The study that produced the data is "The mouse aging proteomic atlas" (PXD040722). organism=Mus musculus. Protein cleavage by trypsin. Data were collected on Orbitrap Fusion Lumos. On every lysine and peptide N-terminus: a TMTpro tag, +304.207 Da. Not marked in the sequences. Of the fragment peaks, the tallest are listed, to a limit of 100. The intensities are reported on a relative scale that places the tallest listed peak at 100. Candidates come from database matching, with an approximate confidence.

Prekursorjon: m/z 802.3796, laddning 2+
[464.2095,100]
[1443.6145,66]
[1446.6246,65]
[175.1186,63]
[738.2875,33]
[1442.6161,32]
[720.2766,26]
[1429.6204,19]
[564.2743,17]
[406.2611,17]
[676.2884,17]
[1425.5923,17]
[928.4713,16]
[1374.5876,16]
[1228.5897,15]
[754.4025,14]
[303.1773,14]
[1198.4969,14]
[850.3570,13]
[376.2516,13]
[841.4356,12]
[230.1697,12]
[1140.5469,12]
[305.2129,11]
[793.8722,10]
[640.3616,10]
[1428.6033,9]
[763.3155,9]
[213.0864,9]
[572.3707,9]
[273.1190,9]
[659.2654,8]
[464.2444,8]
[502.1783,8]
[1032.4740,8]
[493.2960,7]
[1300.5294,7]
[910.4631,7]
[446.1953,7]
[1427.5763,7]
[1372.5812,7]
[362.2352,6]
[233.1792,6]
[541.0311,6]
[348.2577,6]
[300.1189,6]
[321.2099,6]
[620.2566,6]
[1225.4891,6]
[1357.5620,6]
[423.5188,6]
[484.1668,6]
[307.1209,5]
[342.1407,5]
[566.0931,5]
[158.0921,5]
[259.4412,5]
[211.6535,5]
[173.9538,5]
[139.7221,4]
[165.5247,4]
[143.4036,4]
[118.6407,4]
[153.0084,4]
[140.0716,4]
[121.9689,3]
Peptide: TSFNSSPDSSDR, 99%
Elemental formula: C59[13C]7H103N17[15N]2O27
Monoisotopic mass: 1602.7446 Da
Intensity explained: 43%
Bond coverage: 8 of 11
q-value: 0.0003
Source protein: Connector enhancer of kinase suppressor of Ras 1 (Cnksr1, A2A9K7)
Organism: Mus musculus
Neutral mass: 1602.745 Da
Order not fixed by the main ion series: P7-D8, S9-D11
Ions assigned:
158.0921,y1-NH3
175.1186,y1
213.0864,PD internal
273.1190,y2-NH3
300.1189,SPD internal
305.2129,whole tag
406.2611,b1
446.1953,y4-H2O
464.2095,y4
493.2960,b2
502.1783,PDSSD internal
640.3616,b3
659.2654,y6-NH3
676.2884,y6
754.4025,b4
763.3155,y7
793.8722,precursor-NH3 2+
841.4356,b5
850.3570,y8
910.4631,b6-H2O
928.4713,b6
1140.5469,b8
1198.4969,y11